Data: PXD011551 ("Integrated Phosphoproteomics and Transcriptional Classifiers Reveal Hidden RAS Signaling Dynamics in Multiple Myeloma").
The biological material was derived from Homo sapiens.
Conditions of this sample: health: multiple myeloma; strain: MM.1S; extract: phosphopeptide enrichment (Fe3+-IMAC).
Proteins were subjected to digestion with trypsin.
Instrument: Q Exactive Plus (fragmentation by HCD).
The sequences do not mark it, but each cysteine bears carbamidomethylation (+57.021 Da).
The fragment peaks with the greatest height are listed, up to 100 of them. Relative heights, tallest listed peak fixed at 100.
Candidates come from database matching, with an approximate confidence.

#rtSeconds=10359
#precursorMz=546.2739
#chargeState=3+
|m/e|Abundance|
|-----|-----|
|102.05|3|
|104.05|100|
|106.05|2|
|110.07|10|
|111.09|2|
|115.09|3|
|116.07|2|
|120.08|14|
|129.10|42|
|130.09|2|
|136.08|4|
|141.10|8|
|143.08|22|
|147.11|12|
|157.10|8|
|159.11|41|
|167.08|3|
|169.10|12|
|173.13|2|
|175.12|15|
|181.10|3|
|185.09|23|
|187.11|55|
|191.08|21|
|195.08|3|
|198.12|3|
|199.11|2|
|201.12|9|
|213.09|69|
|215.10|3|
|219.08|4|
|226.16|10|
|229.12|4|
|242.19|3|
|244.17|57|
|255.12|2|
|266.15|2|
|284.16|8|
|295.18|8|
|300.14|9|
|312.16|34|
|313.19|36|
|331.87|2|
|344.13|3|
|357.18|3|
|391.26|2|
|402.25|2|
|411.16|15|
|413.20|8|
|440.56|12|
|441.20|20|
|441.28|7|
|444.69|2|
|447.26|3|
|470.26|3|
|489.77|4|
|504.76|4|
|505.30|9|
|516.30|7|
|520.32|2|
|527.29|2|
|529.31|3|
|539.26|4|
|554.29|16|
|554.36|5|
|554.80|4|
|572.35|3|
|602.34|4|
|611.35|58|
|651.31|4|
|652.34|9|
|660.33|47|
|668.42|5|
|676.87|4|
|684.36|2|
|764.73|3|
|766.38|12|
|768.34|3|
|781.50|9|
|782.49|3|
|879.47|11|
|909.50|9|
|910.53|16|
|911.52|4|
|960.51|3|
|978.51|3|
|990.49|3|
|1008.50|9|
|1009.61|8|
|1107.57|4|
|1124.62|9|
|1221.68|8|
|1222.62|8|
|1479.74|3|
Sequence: VSMPDVELNLKS(ph)PK
P(correct): 99%
Close rivals: -
Modified residues: phosphorylation on S12; Formula: C68H118N17O25PS; Calculated monoisotopic mass: 1635.7943 Da; Error: +3.4 ppm; Intensity explained: 81%; Cleavages seen: 12 of 13; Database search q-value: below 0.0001; Source protein: Neuroblast differentiation-associated protein AHNAK (AHNAK, Q09666); Protein positions: 3415-3428; Precursor neutral mass: 1635.800 Da
Marked peaks: y(1) +K at 147.11; y(2) +P at 244.17; y(3) +S(ph) at 411.16; y(4) +K at 539.26; y(5) +L at 652.34; y(6) +N at 766.38; y(7) +L at 879.47; y(8) +E at 1008.50; y(8) 2+ at 504.76; y(9) +V at 1107.57; y(9) 2+ at 554.29; y(10) +D at 1222.62; y(11) 2+ +P at 660.33; y(11) 3+ at 440.56; b(2) +VS at 187.11; y(1)-H2O at 129.10; y(1)-NH3 at 130.09; y(2)-H2O at 226.16; y(3)-H3PO4 at 313.19; y(3)-H3PO4 2+ at 157.10; y(4)-H3PO4 at 441.28; y(5)-H3PO4 at 554.36; y(6)-H3PO4 at 668.42; y(7)-H3PO4 at 781.50; y(7)-H3PO4 2+ at 391.26; y(8)-H3PO4 at 910.53; y(8)-H2O at 990.49; y(9)-H3PO4 at 1009.61; y(9)-H3PO4 2+ at 505.30; y(10)-H3PO4 at 1124.62; y(11)-H3PO4 at 1221.68; y(11)-H3PO4 2+ at 611.35; y(12)-H3PO4 2+ at 676.87; b(2)-H2O at 169.10; b(3)-H2O at 300.14; a(2) at 159.11; PD-CO internal at 185.09; SM-CO internal at 191.08; VE-CO internal at 201.12; PD internal at 213.09; DV internal at 215.10; SM internal at 219.08; VE internal at 229.12; LK internal at 242.19; PDV internal at 312.16; MPD internal at 344.13; ELN internal at 357.18; PDVE internal at 441.20; ELNL internal at 470.26; immonium E at 102.05; immonium M at 104.05